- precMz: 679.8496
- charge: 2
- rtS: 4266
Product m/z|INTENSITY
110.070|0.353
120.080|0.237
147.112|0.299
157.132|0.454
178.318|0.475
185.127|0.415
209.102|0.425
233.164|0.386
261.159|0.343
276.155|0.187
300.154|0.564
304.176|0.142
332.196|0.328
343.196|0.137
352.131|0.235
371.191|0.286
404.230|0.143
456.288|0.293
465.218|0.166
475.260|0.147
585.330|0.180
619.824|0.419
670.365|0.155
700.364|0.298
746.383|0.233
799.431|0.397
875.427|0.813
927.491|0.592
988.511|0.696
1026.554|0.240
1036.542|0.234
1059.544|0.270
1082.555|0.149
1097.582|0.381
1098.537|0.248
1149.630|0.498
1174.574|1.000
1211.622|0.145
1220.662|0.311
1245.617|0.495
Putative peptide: IADALENLDAWK
How sure: secure, 99%
Modified residues: none | Error: -2.3 ppm | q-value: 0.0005 | Order not fixed by the main ion series: N7-D9, A10-W11
Ion assignments:
- y10, 1174.574
- y7, 875.427
- y8, 988.511
- b3, 300.154
- y11, 1245.617
- a2, 157.132
- b2, 185.127
- y1, 147.112
- b4, 371.191
- y9, 1059.544
- y6, 746.383
- y3, 404.230
- a4, 343.196

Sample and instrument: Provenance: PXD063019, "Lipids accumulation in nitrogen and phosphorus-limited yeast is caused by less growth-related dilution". Organisms in this study: Yarrowia lipolytica and Rhodotorula toruloides. The sample: strain: IFO0880; material: cells; method: label-free data-dependent acquisition, Orbitrap Fusion Lumos. Enzyme: trypsin. Fragmentation mode: HCD.